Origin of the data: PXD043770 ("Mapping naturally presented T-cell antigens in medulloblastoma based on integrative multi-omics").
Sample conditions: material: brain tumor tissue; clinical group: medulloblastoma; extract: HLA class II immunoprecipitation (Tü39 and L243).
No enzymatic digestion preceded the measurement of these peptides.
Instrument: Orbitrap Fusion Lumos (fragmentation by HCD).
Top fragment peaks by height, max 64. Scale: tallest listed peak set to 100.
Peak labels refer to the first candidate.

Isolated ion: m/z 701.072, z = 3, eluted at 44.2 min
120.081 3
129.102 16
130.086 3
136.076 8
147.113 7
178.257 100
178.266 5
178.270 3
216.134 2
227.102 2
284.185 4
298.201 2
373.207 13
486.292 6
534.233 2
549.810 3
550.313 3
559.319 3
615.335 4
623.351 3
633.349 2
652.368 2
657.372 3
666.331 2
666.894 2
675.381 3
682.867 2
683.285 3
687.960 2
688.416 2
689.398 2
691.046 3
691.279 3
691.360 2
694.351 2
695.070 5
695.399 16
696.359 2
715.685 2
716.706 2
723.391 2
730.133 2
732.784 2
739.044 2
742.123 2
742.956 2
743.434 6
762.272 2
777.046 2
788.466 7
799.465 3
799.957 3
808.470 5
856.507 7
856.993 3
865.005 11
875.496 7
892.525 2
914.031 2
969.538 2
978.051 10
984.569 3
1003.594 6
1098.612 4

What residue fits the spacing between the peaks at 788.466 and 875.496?
Observed difference: 87.030. Matching residue: serine (S). Residue mass: 87.032.

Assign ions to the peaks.
parent-NH3+++ 695.40
y1-H2O 129.10
y3 373.21
b14++ 865.01
b16++ 978.05
immonium Y 136.08
b6 788.47
y1 147.11
y7 856.51
b7 875.50
b8 1003.59
y6 743.43
y4 486.29
parent-H2O+++ 695.07
b13++ 808.47
y9 1098.61
y5 615.34
b9-H2O++ 550.31
b5 675.38
b9++ 559.32
y8 984.57
y1-NH3 130.09
b10++ 623.35
y11++ 657.37
y9++ 549.81
int(SK) 216.13
b16-NH3++ 969.54
int(PE) 227.10

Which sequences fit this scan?
LERLYLSKNQLKELPEK [99%]